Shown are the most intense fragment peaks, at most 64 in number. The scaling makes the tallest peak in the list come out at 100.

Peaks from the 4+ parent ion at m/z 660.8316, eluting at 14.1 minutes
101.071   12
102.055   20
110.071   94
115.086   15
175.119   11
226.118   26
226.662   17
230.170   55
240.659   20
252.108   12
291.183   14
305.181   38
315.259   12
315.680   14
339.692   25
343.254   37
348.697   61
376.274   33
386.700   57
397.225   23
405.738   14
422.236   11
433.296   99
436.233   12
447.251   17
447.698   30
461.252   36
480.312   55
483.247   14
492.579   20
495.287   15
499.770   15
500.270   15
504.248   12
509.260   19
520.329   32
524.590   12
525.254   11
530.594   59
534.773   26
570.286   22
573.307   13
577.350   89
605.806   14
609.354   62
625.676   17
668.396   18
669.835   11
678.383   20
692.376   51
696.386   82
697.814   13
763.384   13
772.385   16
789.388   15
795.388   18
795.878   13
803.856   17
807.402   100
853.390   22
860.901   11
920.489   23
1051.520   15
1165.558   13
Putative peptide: [TMT6plex]-LHESPQM[Oxidation]AAQHNMIDDGSGK[TMT6plex]
Confidence: 0.90
PTMs: a TMT 6/10/11-plex tag on the N-terminus, oxidation on M7 and a TMT 6/10/11-plex tag on K20; Calculated mass: 2639.2838 Da; Intensity explained: 72%; Protein: Scinderin (SCIN, Q5ZIV9); Residues: 378-397
Marked peaks: Q immonium = 101.07 | E immonium = 102.06 | H immonium = 110.07 | int. PQ = 226.12 | tag ion = 230.17 | b(2)^2 = 240.66 | int. HN = 252.11 | b(3)^2 = 305.18 | a(1) = 315.26 | b(4)-H2O^2 = 339.69 | b(1) = 343.25 | b(4)^2 = 348.70 | y(1) = 376.27 | b(5)^2 = 397.23 | y(2) = 433.30 | b(6)^2 = 461.25 | b(2) = 480.31 | b(11)^3 = 492.58 | y(3) = 520.33 | b(12)^3 = 530.59 | b(7)^2 = 534.77 | b(8)^2 = 570.29 | y(4) = 577.35 | b(9)^2 = 605.81 | b(3) = 609.35 | b(10)^2 = 669.84 | y(5) = 692.38 | b(4) = 696.39 | y(6)-H2O = 789.39 | b(12)^2 = 795.39 | y(6) = 807.40 | b(13)^2 = 860.90 | y(7) = 920.49 | y(8) = 1051.52

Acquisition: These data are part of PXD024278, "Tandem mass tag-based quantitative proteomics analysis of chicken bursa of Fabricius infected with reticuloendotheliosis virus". Organism: Gallus gallus. Sample conditions: strain: specific-pathogen-free chicken; material: bursa of Fabricius; fraction: 5. Proteins were subjected to digestion with trypsin. The mass spectrometer used was Q Exactive Plus, with HCD as the fragmentation method.